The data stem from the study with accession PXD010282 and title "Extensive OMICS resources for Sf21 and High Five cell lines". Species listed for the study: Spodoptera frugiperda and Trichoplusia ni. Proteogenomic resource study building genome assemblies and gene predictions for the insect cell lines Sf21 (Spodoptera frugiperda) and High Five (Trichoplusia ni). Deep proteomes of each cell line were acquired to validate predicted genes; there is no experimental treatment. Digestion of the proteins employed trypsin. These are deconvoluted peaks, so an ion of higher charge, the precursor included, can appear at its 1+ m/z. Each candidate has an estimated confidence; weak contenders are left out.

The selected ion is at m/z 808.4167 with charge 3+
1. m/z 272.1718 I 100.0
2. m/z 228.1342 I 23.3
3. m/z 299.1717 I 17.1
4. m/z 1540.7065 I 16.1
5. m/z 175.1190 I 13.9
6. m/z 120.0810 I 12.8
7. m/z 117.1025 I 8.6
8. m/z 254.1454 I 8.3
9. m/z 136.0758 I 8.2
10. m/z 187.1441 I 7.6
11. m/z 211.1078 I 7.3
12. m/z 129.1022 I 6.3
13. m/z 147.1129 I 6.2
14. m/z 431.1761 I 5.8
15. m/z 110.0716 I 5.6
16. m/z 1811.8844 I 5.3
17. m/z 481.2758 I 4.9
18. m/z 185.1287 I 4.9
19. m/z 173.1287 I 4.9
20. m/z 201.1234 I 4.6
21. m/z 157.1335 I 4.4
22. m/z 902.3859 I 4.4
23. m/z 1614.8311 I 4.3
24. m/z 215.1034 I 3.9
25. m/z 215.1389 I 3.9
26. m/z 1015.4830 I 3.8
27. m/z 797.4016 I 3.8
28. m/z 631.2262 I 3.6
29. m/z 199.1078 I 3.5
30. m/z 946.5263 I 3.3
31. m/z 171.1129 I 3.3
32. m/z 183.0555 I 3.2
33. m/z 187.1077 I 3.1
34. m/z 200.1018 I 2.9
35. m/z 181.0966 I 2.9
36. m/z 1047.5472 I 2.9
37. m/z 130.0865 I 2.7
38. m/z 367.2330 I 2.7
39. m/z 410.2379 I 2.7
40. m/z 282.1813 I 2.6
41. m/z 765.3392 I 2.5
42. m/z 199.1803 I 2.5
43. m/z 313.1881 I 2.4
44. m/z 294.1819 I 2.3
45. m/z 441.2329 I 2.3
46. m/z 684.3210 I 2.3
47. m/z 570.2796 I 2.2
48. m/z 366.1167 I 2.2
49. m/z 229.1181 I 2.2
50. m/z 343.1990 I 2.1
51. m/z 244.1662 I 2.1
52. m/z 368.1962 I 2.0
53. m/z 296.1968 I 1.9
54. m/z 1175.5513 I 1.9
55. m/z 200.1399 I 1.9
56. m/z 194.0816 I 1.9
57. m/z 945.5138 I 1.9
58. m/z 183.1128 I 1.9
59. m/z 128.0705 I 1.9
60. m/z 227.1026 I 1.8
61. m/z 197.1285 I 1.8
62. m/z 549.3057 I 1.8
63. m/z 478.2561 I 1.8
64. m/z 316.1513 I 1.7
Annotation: 175.1190 (y1+ +R); 272.1718 (y2+ +P); 765.3392 (y6+); 902.3859 (y7+ +H); 1015.4830 (y8+ +I); 1811.8844 (y15+); 228.1342 (b2+ +VQ); 299.1717 (b3+ +A); 211.1078 (b2-NH3+); 481.2758 (b5-H2O+); 200.1399 (a2+); 157.1335 (internal AL-CO); 171.1129 (internal PT-CO); 173.1287 (internal LS-CO); 181.0966 (internal PT-H2O); 183.1128 (internal LS-H2O); 185.1287 (internal AL); 187.1441 (internal TL-CO); 197.1285 (internal TL-H2O); 199.1078 (internal PT); 200.1018 (internal QA); 201.1234 (internal LS); 215.1389 (internal TL); 313.1881 (internal QAL); 441.2329 (internal PTLE); 570.2796 (internal PTLEE); 684.3210 (internal PTLEEN); 110.0716 (imm H); 120.0810 (imm F)
Leading candidate: VQALSIPTLEENIIHC[Carbamidomethyl]AFDPR, probability 90%
Mods: carbamidomethylation on C16
Formula: C107H171N29O33S
Matched intensity: 67%
Cleavages seen: 8 of 20
Protein's organism: Spodoptera frugiperda
Precursor neutral mass: 2422.228 Da
Order taken from the database: V1-Q2, L4-I6, P7-I13, C16-D19